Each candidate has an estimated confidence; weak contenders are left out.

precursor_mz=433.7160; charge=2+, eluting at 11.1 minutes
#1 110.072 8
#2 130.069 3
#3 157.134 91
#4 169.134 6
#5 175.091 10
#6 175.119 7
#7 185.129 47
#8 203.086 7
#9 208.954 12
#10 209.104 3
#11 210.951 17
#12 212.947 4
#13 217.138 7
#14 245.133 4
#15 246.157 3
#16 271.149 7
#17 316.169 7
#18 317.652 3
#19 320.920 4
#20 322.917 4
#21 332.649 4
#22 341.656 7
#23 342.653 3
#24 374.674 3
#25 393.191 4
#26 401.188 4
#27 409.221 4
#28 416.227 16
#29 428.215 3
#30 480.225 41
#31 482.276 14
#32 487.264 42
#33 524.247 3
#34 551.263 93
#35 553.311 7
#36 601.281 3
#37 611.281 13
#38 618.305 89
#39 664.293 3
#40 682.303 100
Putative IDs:
1. ALMASM(ox)AR 0.99
Calculated mass: 865.4150 Da; Mass error: +2.8 ppm; Share of listed intensity explained: 82%; Bond coverage: 6 of 7; Protein match: Melanoma-associated antigen D2 (MAGED2, Q9UNF1); Position in protein: 208-215; Organism: Homo sapiens
Peaks accounted for: 157.13: a2, 175.09: internal-MA-CO, 175.12: y1, 185.13: b2, 203.09: internal-MA, 217.14: internal-LM-CO, 245.13: internal-LM, 246.16: y2, 316.17: b3, 332.65: y6-H2O++, 341.66: y6++, 393.19: y3, 416.23: y4-CH4SO, 480.23: y4, 487.26: y5-CH4SO, 551.26: y5, 618.31: y6-CH4SO, 664.29: y6-H2O, 682.30: y6

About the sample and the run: The sample material stems from Homo sapiens. Cleavage enzyme: trypsin. Ion dissociation was performed by HCD.